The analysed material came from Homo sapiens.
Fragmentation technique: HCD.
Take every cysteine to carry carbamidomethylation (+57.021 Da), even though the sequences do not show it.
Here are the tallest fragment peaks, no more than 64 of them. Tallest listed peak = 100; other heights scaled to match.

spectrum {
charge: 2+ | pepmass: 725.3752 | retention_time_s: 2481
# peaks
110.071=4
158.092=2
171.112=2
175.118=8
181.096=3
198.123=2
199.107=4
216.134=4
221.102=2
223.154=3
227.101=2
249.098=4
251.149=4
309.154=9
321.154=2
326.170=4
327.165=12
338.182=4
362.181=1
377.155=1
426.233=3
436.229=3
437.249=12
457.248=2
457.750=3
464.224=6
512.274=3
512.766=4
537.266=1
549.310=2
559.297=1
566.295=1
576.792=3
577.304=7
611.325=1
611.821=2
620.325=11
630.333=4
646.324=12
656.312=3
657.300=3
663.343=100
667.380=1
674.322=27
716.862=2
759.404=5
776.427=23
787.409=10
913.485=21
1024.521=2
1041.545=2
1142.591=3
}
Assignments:
110.071  immonium H
158.092  y1-NH3
171.112  PT-CO internal
175.118  y1
181.096  PT-H2O internal
199.107  PT internal
223.154  HI-CO internal
227.101  PE internal
251.149  HI internal
309.154  PTQ-H2O internal
321.154  y2-NH3
326.170  PEV internal
327.165  PTQ internal
338.182  y2
426.233  VPTQ internal
437.249  y3
457.248  y7++
464.224  PTQH internal
512.274  y8-H2O++
512.766  y8-NH3++
537.266  b5
566.295  y4
577.304  PTQHI internal
611.325  y10-H2O++
620.325  y10++
646.324  a6
656.312  b6-H2O
657.300  b6-NH3
663.343  y5
674.322  b6
716.862  parent-NH3++
759.404  y6-NH3
776.427  y6
787.409  b7
913.485  y7
1024.521  y8-NH3
1041.545  y8
1142.591  y9
Sequence: [-17.0265]-QVPTQHIPEVYR (almost certain, 99%)
Chemical formula: C66H100N18O19
Intensity explained: 91%
Source protein: BTB/POZ domain-containing protein KCTD14 (KCTD14, Q9BQ13)
Residues: 97-108
Taxon: Homo sapiens
Residues whose order the peaks leave open: Q1-V2